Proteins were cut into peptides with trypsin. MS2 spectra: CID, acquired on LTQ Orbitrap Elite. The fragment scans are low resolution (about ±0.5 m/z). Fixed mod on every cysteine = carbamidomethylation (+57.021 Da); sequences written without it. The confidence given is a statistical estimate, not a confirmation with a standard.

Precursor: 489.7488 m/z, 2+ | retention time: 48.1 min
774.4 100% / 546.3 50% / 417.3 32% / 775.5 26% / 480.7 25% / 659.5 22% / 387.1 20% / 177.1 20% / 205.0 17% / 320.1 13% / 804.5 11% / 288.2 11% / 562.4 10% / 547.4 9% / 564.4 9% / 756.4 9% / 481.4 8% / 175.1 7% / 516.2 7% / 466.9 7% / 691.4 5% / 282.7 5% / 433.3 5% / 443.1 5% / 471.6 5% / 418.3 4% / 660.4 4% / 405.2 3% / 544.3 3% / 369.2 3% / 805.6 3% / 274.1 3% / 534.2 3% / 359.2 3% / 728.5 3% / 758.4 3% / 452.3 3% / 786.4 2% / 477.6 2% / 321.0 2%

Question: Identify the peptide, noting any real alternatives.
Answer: GFS[Formyl]LEELR
Confidence: 90%

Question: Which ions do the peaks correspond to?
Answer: y1 = 175.1, a2 = 177.1, b2 = 205.0, y2 = 288.2, b3 = 320.1, a4 = 405.2, y3 = 417.3, y3 13C = 418.3, b4 = 433.3, precursor-H2O++ = 480.7, b5-H2O = 544.3, y4 = 546.3, y4 13C = 547.4, b5 = 562.4, y5 = 659.5, y5 13C = 660.4, b6 = 691.4, y6-H2O = 756.4, y6 = 774.4, y6 13C = 775.5, b7-H2O = 786.4, b7 = 804.5, b7 13C = 805.6

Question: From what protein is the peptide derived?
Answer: Large ribosomal subunit protein eL13 (RPL13, P26373), residues 75 to 82.